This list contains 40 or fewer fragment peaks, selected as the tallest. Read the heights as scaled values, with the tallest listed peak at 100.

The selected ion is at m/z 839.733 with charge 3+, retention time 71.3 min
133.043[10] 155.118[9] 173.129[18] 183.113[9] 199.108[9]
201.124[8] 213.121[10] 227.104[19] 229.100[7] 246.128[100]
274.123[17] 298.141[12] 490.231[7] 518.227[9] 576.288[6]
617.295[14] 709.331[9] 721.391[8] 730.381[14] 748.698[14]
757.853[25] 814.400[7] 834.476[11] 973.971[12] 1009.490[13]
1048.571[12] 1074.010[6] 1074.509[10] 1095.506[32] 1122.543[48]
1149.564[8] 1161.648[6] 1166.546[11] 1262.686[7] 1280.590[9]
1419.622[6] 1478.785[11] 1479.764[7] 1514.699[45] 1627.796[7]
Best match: C[Carbamidomethyl]LPEAGYVLPHNAPC[Carbamidomethyl]YVTGWGR
Estimated probability: 99%
Modified residues: carbamidomethylation on C1 and carbamidomethylation on C15
Formula: C113H165N31O31S2
Share of listed intensity explained: 79%
Backbone bonds with an ion: 11 of 21
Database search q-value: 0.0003
Protein's organism: Danio rerio
Precursor neutral mass: 2516.177 Da
Specificity: one end was not made by the enzyme
Order taken from the database: C1-L2, G6-V8, P14-V17, T18-R22
Labelled peaks: 133.043 -> a1, 173.129 -> internal VT-CO, 183.113 -> internal VT-H2O, 199.108 -> internal PE-CO, 201.124 -> internal VT, 227.104 -> internal PE, 246.128 -> a2, 274.123 -> b2, 298.141 -> internal PEA, 518.227 -> internal PEAGY, 576.288 -> y5, 617.295 -> internal PEAGYV, 709.331 -> y12 2+, 748.698 -> y20 3+, 757.853 -> y13 2+, 814.400 -> y14 2+, 973.971 -> y17 2+, 1009.490 -> y18 2+, 1074.010 -> y19 2+, 1074.509 -> y19 2+ isotope, 1095.506 -> y9, 1122.543 -> y20 2+, 1166.546 -> y10, 1280.590 -> y11, 1514.699 -> y13, 1627.796 -> y14

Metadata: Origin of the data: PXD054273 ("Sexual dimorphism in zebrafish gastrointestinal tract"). The sample comes from Danio rerio. Recorded for this sample: material: gastrointestinal tract. Proteolysis: trypsin. Instrument: Q Exactive HF (fragmentation by HCD).